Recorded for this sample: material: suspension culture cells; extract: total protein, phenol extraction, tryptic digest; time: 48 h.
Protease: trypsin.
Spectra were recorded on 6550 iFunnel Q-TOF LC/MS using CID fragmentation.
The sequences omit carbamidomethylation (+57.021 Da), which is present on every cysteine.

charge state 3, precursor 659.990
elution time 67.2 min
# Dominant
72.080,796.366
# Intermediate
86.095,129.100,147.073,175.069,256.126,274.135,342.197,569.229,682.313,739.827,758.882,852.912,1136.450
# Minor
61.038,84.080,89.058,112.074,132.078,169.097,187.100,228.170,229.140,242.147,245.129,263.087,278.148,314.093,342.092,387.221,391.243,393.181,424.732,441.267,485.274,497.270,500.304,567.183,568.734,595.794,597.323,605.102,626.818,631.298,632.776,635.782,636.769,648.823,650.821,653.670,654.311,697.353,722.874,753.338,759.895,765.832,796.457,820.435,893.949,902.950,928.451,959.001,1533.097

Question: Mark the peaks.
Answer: V immonium at 72.08, K-NH3 immonium at 84.08, L/I immonium at 86.10, b2+ at 175.07, internal VK at 228.17, b3-H2O+ at 256.13, b3+ at 274.14, b4+ at 387.22, y3+ at 393.18, internal VLLD at 441.27, b5+ at 500.30, y9++ at 568.73, b6-H2O+ at 597.32, y10++ at 632.78, prec-NH3+++ at 654.31, y11++ at 682.31, y12++ at 739.83, y13++ at 796.37, y14++ at 852.91, y15-NH3++ at 893.95, y9+ at 1136.45

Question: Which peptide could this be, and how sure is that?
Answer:
1) SSVLLDVKPWDDETDMK (99%)

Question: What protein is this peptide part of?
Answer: Elongation factor 1-delta (L484_004606, W9S9G6, Morus notabilis), residues 771 to 787; it is shared, with other genes numbering 1.